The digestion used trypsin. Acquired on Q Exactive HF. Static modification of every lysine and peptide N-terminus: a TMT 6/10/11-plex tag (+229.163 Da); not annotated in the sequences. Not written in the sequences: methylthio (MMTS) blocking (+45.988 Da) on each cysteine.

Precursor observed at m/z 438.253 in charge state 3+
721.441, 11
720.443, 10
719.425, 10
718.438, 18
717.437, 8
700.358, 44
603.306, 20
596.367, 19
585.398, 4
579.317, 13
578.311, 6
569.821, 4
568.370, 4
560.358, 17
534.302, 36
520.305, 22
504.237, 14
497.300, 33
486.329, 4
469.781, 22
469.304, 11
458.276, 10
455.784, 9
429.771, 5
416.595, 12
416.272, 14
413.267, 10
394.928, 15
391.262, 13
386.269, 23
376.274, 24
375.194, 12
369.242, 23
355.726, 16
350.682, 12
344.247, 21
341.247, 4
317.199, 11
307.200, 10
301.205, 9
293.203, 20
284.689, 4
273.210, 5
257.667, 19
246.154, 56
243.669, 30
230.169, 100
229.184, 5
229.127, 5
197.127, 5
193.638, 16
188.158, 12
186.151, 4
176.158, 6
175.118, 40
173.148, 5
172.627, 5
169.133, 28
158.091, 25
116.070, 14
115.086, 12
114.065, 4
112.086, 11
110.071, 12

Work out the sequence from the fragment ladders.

The uncharged mass of the precursor at m/z 438.253 (3+) is 1311.737 Da.

y ions, from the C-terminus, starting at water plus a proton (19.018):
y1 175.118: +156.100 = R
y2 246.154: +71.036 = A
y3 375.194: +129.040 = E
y4 504.237: +129.043 = E
y5 603.306: +99.069 = V
y6 700.358: +97.052 = P
Whole peptide (MH+) minus the last y ion: 612.39 = an unresolved gap

Result: <612.39>PVEEAR, incomplete where a mass is shown.

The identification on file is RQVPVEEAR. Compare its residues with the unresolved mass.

612.39: (+229.16)-RQV, 612.391 by calculation
Calculated mass 1311.746 Da; observed 1311.737 Da.

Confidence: 0.99
Annotated peaks:
* 112.086 = imm. R-NH3
* 158.091 = y1-NH3
* 169.133 = int(VP-CO)
* 175.118 = y1
* 193.638 = b1++
* 197.127 = int(VP)
* 229.127 = y2-NH3
* 230.169 = whole tag
* 246.154 = y2
* 257.667 = b2++
* 307.200 = b3++
* 350.682 = y6++
* 355.726 = b4++
* 375.194 = y3
* 386.269 = b1
* 469.781 = b6++
* 486.329 = a2
* 497.300 = b2-NH3
* 504.237 = y4
* 534.302 = b7++
* 569.821 = b8++
* 585.398 = a3
* 596.367 = b3-NH3
* 603.306 = y5
* 700.358 = y6